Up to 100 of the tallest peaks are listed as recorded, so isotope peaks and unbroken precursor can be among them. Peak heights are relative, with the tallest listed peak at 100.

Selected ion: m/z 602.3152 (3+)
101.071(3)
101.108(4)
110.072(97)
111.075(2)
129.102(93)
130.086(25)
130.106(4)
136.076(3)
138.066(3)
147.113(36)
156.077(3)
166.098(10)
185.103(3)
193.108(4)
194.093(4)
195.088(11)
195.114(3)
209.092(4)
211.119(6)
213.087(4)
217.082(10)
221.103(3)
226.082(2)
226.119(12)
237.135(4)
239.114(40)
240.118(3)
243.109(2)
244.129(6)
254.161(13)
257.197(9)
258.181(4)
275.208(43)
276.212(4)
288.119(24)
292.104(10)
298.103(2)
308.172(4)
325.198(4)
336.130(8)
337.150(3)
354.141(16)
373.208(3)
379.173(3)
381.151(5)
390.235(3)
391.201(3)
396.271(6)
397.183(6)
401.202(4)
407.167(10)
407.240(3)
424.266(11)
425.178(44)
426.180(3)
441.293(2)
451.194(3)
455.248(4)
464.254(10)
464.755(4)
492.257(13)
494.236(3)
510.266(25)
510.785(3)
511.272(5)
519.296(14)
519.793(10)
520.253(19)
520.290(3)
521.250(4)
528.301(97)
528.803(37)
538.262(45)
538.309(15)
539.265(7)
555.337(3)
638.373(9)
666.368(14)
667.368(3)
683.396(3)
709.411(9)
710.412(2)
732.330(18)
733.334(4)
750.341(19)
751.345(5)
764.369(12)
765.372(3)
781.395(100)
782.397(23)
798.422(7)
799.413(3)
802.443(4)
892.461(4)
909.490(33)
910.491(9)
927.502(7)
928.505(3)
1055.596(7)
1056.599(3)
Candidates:
  HTDAIPDPRAVNQDKK	99%
Chemical formula: C76H125N25O26 | Theoretical neutral mass: 1803.9228 Da | Precursor error: +0.6 ppm | Share of listed intensity explained: 70% | Protein's organism: Mus musculus | Measured neutral mass: 1803.924 Da | Stretches of unproven order: H1-T2, P6-D7, P8-R9, A10-Q13
Fragment assignments:
147.11  y1
275.21  y2
390.24  y3
802.44  y7
1055.60  y9
528.30  y9++
239.11  b2
354.14  b3
425.18  b4
538.26  b5
750.34  b7
129.10  y1-H2O
130.09  y1-NH3
257.20  y2-H2O
258.18  y2-NH3
373.21  y3-NH3
519.30  y9-H2O++
221.10  b2-H2O
336.13  b3-H2O
407.17  b4-H2O
520.25  b5-H2O
732.33  b7-H2O
211.12  a2
397.18  a4
510.27  a5
213.09  int. PD
217.08  int. TD
243.11  int. NQ
244.13  int. DK
254.16  int. PR
288.12  int. TDA
325.20  int. PRA
401.20  int. TDAI
424.27  int. PRAV
538.31  int. PRAVN
666.37  int. PRAVNQ
101.07  imm Q
101.11  imm K
110.07  imm H
111.08  imm H M+1
130.11  y1-H2O M+1
240.12  b2 M+1
276.21  y2 M+1
426.18  b4 M+1
511.27  a5 M+1
519.79  y9-H2O++ M+1
520.29  y9-H2O++ M+2
528.80  y9++ M+1
539.27  b5 M+1
667.37  int. PRAVNQ M+1
733.33  b7-H2O M+1
751.35  b7 M+1
1056.60  y9 M+1

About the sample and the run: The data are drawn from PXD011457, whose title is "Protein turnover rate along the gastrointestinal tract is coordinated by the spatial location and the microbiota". Taxon: Mus musculus. Sample conditions: fraction: SAX fraction pH 11. Digestion of the proteins employed trypsin. The technique used to fragment the peptides was HCD.